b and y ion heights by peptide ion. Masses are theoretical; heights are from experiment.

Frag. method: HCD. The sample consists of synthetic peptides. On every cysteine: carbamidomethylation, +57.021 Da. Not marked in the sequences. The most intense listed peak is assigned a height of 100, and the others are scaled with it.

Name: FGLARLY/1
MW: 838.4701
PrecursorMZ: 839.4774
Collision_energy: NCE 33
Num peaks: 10
182.081 6 y1
205.097 21 b2
295.165 14 y2
318.181 58 b3
389.218 19 b4
451.266 13 y3
522.303 8 y4
545.319 100 b5
658.404 30 b6
692.409 5 y6

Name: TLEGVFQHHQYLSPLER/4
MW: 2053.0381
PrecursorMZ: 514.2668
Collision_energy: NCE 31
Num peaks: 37
175.119 13 y1
215.139 33 b2
257.653 31 y4++
301.169 6 y5++
304.162 10 y2
344.182 2 b3
393.196 1 b10+++
401.203 2 b4
417.246 17 y3
447.551 2 b11+++
500.271 2 b5
514.298 100 y4
518.932 4 y12+++
525.262 1 b9++
551.955 3 y13+++
570.962 9 y14+++
571.801 7 y9++
584.302 2 b15+++
589.291 16 b10++
601.330 57 y5
613.976 11 y15+++
640.331 14 y10++
651.671 3 y16+++
670.823 14 b11++
704.360 4 y11++
714.414 18 y6
727.365 2 b12++
770.881 3 b13++
777.894 19 y12++
827.428 3 y13++
855.939 9 y14++
877.478 11 y7
912.457 1 b8
920.460 2 y15++
1005.536 5 y8
1049.516 2 b9
1142.595 3 y9

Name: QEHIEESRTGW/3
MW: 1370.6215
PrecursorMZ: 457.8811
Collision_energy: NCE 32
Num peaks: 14
205.097 50 y1
262.119 15 y2
363.166 7 y3
395.167 27 b3
519.267 25 y4
555.762 43 b9++
557.767 20 y9++
584.273 12 b10++
606.299 100 y5
622.289 8 y10++
637.294 42 b5
735.342 90 y6
864.385 97 y7
977.469 27 y8

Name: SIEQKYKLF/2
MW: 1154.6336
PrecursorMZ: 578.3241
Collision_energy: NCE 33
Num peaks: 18
166.086 78 y1
201.123 100 b2
279.170 51 y2
330.166 23 b3
407.265 27 y3
413.745 6 y6++
458.225 10 b4
478.266 18 y7++
495.785 52 b8++
534.808 15 y8++
570.329 28 y4
586.320 15 b5
698.424 39 y5
749.383 35 b6
826.482 18 y6
877.478 18 b7
955.525 79 y7
990.562 12 b8

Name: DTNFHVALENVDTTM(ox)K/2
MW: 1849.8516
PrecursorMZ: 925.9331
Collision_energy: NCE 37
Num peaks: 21
147.113 19 y1
217.082 23 b2
294.148 33 y2
331.125 44 b3
395.196 17 y3
478.193 20 b4
496.244 15 y4
571.267 4 b10++
611.271 11 y5
615.252 100 b5
710.339 3 y6
714.321 55 b6
785.358 48 b7
898.442 22 b8
953.424 4 y8
1027.484 26 b9
1066.509 3 y9
1137.546 6 y10
1141.527 18 b10
1240.596 6 b11
1355.623 10 b12

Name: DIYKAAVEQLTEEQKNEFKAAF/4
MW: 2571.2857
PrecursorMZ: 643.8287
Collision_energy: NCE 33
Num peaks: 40
166.086 100 y1
229.118 76 b2
237.123 25 y2
292.166 42 y5++
308.160 13 y3
331.679 4 b6++
381.213 3 b7++
392.182 13 b3
436.255 29 y4
445.735 12 b8++
477.756 6 y8++
481.237 1 y12+++
509.764 5 b9++
520.277 8 b4
541.785 9 y9++
591.314 24 b5
606.306 17 y10++
616.830 5 b11++
661.334 8 y17+++
662.351 95 b6
670.828 27 y11++
712.366 12 y6
721.352 73 y12++
727.711 6 y19+++
761.419 37 b7
777.894 28 y13++
779.397 4 b20+++
782.065 5 y20+++
826.409 13 y7
841.923 7 y14++
873.949 3 b15++
890.462 20 b8
906.444 6 y15++
954.504 9 y8
955.978 3 y16++
991.497 3 y17++
1018.520 20 b9
1027.016 6 y18++
1082.563 5 y9
1211.605 3 y10

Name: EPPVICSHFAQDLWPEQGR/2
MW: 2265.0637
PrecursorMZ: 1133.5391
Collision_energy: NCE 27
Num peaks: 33
175.119 4 y1
227.103 5 b2
232.140 8 y2
360.199 12 y3
423.224 4 b4
489.242 4 y4
536.308 5 b5
586.294 100 y5
696.339 2 b6
742.357 3 y12++
772.374 25 y6
783.371 3 b7
785.873 2 y13++
865.889 9 y14++
885.458 32 y7
920.429 8 b8
922.431 15 y15++
1000.485 16 y8
1020.491 24 y17++
1067.498 9 b9
1069.018 60 y18++
1128.543 13 y9
1138.535 4 b10
1199.580 29 y10
1266.594 2 b11
1346.649 27 y11
1381.620 5 b12
1483.708 16 y12
1494.705 4 b13
1570.740 11 y13
1680.784 19 b14
1730.770 22 y14
1843.854 7 y15

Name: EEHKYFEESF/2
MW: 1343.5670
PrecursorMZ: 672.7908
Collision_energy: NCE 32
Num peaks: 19
166.086 100 y1
253.118 84 y2
259.092 13 b2
382.161 3 y3
396.151 28 b3
417.693 7 b6++
482.214 3 b7++
524.246 23 b4
543.748 7 y8++
546.735 4 b8++
590.251 12 b9++
608.269 4 y9++
687.310 21 b5
834.378 25 b6
949.430 8 y7
963.421 13 b7
1086.489 7 y8
1092.463 12 b8
1179.495 4 b9

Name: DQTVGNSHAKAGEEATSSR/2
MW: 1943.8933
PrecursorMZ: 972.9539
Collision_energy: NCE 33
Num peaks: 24
175.119 11 y1
244.093 28 b2
345.140 22 b3
349.183 11 y3
450.231 11 y4
521.268 22 y5
622.305 11 y12++
650.310 22 y6
665.821 17 y13++
722.842 17 y14++
751.353 39 y15++
800.887 33 y16++
836.374 50 y8
839.364 22 b8
851.411 33 y17++
907.412 100 y9
910.401 22 b9
915.440 56 y18++
1035.506 56 y10
1038.496 17 b10
1106.544 56 y11
1243.603 28 y12
1330.635 17 y13
1501.699 22 y15

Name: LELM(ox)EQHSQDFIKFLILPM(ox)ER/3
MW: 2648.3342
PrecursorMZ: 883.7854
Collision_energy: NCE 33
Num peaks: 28
175.119 34 y1
243.134 94 b2
304.162 10 y2
356.218 24 b3
503.253 10 b4
548.250 84 y4
581.836 15 y9++
614.269 46 b10++
632.296 4 b5
661.334 76 y5
687.803 12 b11++
760.355 6 b6
774.418 100 y6
876.971 10 y14++
881.927 25 b14++
887.502 74 y7
897.413 16 b7
938.469 15 b15++
945.501 18 y15++
984.445 10 b8
1034.570 93 y8
1074.051 7 y17++
1112.504 4 b9
1162.665 31 y9
1227.531 31 b10
1275.749 7 y10
1374.599 37 b11
1487.683 28 b12